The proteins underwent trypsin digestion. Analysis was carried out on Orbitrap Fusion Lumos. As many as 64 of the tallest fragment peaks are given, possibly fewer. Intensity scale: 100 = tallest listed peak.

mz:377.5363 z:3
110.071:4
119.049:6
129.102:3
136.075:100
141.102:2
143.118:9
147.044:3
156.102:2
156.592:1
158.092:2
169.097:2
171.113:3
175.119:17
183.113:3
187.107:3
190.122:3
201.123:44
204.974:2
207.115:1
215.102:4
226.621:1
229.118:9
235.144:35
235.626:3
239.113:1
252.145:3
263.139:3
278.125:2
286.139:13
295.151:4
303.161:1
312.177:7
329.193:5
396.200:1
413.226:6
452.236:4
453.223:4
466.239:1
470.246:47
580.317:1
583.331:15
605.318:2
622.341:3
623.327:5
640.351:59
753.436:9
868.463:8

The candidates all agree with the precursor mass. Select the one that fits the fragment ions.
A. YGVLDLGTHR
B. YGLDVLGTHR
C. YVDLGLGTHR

C, that is, YVDLGLGTHR.

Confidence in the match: 0.99
Matched peaks:
175.119 → y1 +R
312.177 → y2 +H
156.592 → y2^2
413.226 → y3 +T
207.115 → y3^2
470.246 → y4 +G
235.626 → y4^2
583.331 → y5 +L
640.351 → y6 +G
753.436 → y7 +L
868.463 → y8 +D
263.139 → b2 +YV
158.092 → y1-NH3
295.151 → y2-NH3
396.200 → y3-NH3
452.236 → y4-H2O
453.223 → y4-NH3
226.621 → y4-H2O^2
622.341 → y6-H2O
623.327 → y6-NH3
235.144 → a2
143.118 → LG-CO internal
171.113 → LG internal
187.107 → VD-CO internal
201.123 → DL-CO internal
215.102 → VD internal
229.118 → DL internal
239.113 → TH internal
286.139 → DLG internal
110.071 → immonium H
136.075 → immonium Y